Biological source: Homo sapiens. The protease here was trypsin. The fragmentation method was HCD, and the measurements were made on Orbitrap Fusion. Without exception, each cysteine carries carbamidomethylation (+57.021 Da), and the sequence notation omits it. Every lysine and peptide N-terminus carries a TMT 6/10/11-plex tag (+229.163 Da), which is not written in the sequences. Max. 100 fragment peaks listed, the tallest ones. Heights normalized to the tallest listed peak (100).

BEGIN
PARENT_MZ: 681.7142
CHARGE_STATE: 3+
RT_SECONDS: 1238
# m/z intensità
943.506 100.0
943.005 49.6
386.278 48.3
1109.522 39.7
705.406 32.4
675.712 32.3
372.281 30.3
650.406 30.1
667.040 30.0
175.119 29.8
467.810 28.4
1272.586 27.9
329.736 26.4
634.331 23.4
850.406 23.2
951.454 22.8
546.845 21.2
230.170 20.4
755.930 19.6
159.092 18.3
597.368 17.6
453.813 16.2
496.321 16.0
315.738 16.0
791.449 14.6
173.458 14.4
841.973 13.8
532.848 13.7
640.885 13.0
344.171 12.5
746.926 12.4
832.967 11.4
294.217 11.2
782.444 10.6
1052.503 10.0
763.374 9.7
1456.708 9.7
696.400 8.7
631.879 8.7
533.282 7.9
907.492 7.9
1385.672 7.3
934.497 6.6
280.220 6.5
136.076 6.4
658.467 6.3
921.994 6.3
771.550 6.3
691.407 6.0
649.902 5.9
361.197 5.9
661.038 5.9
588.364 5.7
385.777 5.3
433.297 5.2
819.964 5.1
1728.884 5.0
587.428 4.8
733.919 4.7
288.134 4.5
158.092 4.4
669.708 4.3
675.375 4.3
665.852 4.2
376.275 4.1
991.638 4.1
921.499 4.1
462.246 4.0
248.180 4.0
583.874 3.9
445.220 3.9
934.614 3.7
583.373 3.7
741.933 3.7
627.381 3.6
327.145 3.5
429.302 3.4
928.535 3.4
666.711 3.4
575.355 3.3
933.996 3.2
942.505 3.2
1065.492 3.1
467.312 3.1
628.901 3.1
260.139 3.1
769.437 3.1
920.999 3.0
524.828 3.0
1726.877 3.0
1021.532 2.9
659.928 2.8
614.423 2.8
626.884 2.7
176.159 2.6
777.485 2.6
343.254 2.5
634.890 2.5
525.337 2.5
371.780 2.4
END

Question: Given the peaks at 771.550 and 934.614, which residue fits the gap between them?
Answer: The gap amounts to 163.064; the matching residue is tyrosine (Y) at residue mass 163.063.

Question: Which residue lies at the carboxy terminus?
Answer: Arginine, symbol R.

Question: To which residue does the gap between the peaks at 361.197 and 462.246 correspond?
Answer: Spacing 101.049 -> threonine (T), residue mass 101.048.

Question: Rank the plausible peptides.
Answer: KALYGTTSETATWR, almost certain, 99%

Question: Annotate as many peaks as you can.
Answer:
175.119	y1
361.197	y2
462.246	y3
533.282	y4
634.331	y5
763.374	y6
850.406	y7
951.454	y8
1052.503	y9
1109.522	y10
1272.586	y11
1385.672	y12
1456.708	y13
587.428	b1
294.217	b1++
658.467	b2
329.736	b2++
771.550	b3
386.278	b3++
934.614	b4
467.810	b4++
991.638	b5
496.321	b5++
546.845	b6++
597.368	b7++
640.885	b8++
705.406	b9++
755.930	b10++
791.449	b11++
841.973	b12++
158.092	y1-NH3
344.171	y2-NH3
445.220	y3-NH3
588.364	b7-H2O++
631.879	b8-H2O++
696.400	b9-H2O++
746.926	b10-H2O++
782.444	b11-H2O++
832.967	b12-H2O++
675.712	precursor-H2O+++
260.139	internal-TW-CO
288.134	internal-TW
136.076	immonium Y
159.092	immonium W
230.170	intact tag

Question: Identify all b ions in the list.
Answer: b1, b2, b3, b4, b5, b6, b7, b8, b9, b10, b11 and b12.

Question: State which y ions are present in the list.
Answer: y1, y2, y3, y4, y5, y6, y7, y8, y9, y10, y11, y12 and y13.